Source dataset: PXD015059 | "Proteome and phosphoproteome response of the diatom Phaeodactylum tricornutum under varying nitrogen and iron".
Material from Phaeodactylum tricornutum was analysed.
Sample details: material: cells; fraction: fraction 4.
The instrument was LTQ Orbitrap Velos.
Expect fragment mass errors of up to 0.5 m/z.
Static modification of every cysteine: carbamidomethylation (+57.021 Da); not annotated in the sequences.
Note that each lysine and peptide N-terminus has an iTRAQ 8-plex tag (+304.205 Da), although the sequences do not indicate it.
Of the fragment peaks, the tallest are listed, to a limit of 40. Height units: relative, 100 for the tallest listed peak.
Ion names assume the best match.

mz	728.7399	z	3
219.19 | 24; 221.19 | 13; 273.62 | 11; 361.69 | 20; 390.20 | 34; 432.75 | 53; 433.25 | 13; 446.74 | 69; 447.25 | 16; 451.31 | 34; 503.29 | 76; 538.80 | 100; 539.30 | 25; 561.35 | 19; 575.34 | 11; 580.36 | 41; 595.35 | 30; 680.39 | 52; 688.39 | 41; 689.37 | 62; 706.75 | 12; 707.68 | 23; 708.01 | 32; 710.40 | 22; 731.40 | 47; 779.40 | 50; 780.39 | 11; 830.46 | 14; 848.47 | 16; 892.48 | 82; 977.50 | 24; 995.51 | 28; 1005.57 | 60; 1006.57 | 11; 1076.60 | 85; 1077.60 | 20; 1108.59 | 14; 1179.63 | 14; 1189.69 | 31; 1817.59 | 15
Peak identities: 451.31: y1 | 580.36: y2 | 977.50: y6 | 1076.60: y7 | 538.80: y7^2 | 710.40: y10^2 | 1108.59: b6 | 689.37: b9^2 | 595.35: b7-18^2 | 680.39: b9-18^2 | 432.75: y5^2 or b4^2 | 1077.60: y7 13C
Proposed sequence: NWCVPFVLGQVEK
Confidence in the match: high, 99%
Alternatives: nothing close
Modified residues: only the fixed ones
Error: -2.0 ppm
Bond coverage: 6 of 12
Observed mass: 2183.198 Da
Residues whose order the peaks leave open: N1-C3, V4-F6, L8-G9, Q10-V11